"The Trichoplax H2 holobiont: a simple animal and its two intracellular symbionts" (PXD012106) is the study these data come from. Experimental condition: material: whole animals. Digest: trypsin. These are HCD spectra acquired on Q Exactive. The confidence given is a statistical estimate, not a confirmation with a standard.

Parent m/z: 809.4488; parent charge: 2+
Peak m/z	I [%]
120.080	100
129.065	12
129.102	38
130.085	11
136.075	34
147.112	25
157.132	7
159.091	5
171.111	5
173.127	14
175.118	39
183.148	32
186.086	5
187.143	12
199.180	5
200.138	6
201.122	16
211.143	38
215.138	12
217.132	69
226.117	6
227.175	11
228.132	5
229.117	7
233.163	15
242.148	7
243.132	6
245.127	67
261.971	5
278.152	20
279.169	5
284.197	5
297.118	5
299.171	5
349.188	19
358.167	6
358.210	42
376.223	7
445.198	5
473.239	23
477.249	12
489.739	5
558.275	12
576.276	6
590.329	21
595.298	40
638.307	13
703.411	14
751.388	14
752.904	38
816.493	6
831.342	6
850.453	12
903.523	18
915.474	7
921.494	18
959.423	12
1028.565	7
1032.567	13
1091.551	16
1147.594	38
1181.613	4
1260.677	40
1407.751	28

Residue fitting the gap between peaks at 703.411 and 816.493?
The peaks are 113.082 apart, matching leucine or isoleucine (L/I) with residue mass 113.084.

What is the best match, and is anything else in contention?
LLMDLESLLTKWR
Match probability: 90%
Other contenders: n/a

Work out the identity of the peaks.
y1 at 175.118 | y4 at 590.329 | y5 at 703.411 | y6 at 816.493 | y7 at 903.523 | y8 at 1032.567 | y10 at 1260.677 | y12++ at 752.904 | b2 at 227.175 | b3 at 358.210 | b4 at 473.239 | b8 at 915.474 | b9 at 1028.565 | a2 at 199.180 | imm(W) at 159.091

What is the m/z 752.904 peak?
Ion: y12++. m/z: 752.904. Corresponds to the last 12 residues (LMDLESLLTKWR), charge 2+.

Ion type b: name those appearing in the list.
b2, b3, b4, b8 and b9.

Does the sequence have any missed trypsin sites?
1 skipped, after K11.

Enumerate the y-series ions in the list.
y1, y4, y5, y6, y7, y8, y10 and y12.